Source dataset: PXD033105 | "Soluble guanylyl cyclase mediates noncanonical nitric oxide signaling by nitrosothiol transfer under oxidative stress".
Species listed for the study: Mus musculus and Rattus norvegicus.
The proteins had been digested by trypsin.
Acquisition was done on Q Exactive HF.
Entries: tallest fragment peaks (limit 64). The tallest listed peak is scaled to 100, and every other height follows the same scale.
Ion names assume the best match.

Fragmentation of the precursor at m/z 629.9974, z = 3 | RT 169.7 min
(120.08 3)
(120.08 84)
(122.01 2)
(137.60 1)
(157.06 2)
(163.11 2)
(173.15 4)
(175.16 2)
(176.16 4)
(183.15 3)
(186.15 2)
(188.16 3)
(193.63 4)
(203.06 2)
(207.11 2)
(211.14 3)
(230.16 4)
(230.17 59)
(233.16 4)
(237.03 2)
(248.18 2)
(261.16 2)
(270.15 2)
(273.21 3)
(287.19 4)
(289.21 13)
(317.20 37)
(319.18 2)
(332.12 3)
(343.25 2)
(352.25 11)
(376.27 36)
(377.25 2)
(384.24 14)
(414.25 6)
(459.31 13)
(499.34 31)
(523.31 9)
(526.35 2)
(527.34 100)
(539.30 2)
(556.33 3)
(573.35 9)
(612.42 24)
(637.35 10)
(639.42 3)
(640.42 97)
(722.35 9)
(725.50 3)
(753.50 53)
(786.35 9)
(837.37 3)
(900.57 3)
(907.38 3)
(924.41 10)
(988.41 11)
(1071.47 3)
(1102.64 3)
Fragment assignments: {"imm. F": 120.08, "internal-PL-CO": 183.15, "internal-SD": 203.06, "internal-PL": 211.14, "intact tag": 230.17, "internal-IF-CO": 233.16, "internal-IF": 261.16, "a1": 289.21, "b1": 317.20, "y3²⁺": 319.18, "y1": 376.27, "b2": 414.25, "y2-CH4SO": 459.31, "a3": 499.34, "y2": 523.31, "b3": 527.34, "y3-CH4SO": 573.35, "a4": 612.42, "y3": 637.35, "b4": 640.42, "y4-CH4SO": 722.35, "b5": 753.50, "y4": 786.35, "y5-CH4SO": 837.37, "b6": 900.57, "y6-CH4SO": 924.41, "y6": 988.41, "y7-CH4SO": 1071.47, "b8": 1102.64}
Candidates:
- [TMT6plex]-SPLIIFSDC[Methylthio]NM[Oxidation]K[TMT6plex] (confident)
PTMs: a TMT 6/10/11-plex tag on the N-terminus, methylthio (MMTS) blocking on C9, oxidation on M11 and a TMT 6/10/11-plex tag on K12 | Mass error: -0.3 ppm | Bond coverage: 10 of 11 | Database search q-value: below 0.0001 | Taxon: Rattus norvegicus | Neutral mass: 1886.970 Da | Order taken from the database: S7-D8